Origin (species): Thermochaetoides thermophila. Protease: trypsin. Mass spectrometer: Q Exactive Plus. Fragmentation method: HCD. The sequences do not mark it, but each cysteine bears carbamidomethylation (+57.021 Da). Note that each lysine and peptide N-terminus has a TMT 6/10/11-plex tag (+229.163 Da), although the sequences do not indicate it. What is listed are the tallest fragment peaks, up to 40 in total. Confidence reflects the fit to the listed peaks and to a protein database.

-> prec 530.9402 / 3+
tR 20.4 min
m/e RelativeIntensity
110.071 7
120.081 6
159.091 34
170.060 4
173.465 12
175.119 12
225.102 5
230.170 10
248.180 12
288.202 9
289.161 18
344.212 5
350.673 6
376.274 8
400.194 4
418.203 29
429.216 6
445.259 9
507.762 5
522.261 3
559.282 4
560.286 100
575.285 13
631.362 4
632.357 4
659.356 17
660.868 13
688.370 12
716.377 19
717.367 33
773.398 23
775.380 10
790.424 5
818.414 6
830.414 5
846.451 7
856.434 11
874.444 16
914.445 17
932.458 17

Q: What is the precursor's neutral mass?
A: Using (m/z − 1.00728) × 3, the mass is 1589.799 Da.

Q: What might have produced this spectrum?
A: NTDVGGTWLENR, 99%

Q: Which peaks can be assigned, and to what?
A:
159.091  immonium W
175.119  y1
230.170  whole tag
289.161  y2
344.212  b1
350.673  y5-NH3++
400.194  y3-H2O
418.203  y3
429.216  y7-H2O++
445.259  b2
560.286  b3
631.362  a4
659.356  b4
716.377  b5
717.367  y5
773.398  b6
818.414  y6
846.451  a7
856.434  b7-H2O
874.444  b7
914.445  y8-H2O
932.458  y8

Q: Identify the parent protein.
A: Monooxygenase-like protein (CTHT_0060950, G0SF64, Chaetomium thermophilum), residues 56 to 67.

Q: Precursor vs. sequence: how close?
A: Since the calculated m/z is 530.9406, the error works out to -0.8 ppm.